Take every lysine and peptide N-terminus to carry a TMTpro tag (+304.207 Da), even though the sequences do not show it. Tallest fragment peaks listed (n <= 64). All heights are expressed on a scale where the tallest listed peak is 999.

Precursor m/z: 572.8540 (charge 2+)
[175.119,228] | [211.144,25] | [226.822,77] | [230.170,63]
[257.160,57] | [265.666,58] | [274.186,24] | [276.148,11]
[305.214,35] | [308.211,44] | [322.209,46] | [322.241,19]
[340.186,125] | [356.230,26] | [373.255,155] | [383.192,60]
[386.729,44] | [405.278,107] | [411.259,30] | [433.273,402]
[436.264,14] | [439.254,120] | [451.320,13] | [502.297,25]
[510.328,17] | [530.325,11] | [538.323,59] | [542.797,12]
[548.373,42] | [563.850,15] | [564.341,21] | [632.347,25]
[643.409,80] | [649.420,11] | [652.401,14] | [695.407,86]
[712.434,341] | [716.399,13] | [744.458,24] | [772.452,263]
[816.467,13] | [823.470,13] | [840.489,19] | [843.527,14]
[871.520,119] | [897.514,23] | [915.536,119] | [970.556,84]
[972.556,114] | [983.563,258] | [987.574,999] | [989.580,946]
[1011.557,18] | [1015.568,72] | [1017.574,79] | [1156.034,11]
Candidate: QPLEVVR
How sure: firm
Lower-ranked matches: none
Molecular formula: C45[13C]7H90N12[15N]2O14
Mass error: -0.2 ppm
Explained intensity: 41%
Cleavages seen: 6 of 6
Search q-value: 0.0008
Neutral mass: 1143.693 Da
Peak assignments: y1 at 175.119, y2-NH3 at 257.160, y2 at 274.186, cleaved tag at 305.214, internal PLE at 340.186, y3-NH3 at 356.230, y3 at 373.255, a1 at 405.278, b1 at 433.273, internal PLEV at 439.254, y4 at 502.297, b2 at 530.325, internal PLEVV at 538.323, precursor-H2O++ at 563.850, precursor-NH3++ at 564.341, b3 at 643.409, y6-NH3 at 695.407, y6 at 712.434, a4 at 744.458, b4 at 772.452, a5 at 843.527, b5 at 871.520

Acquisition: Protease for the digest: trypsin. Spectrometer: Orbitrap Fusion Lumos.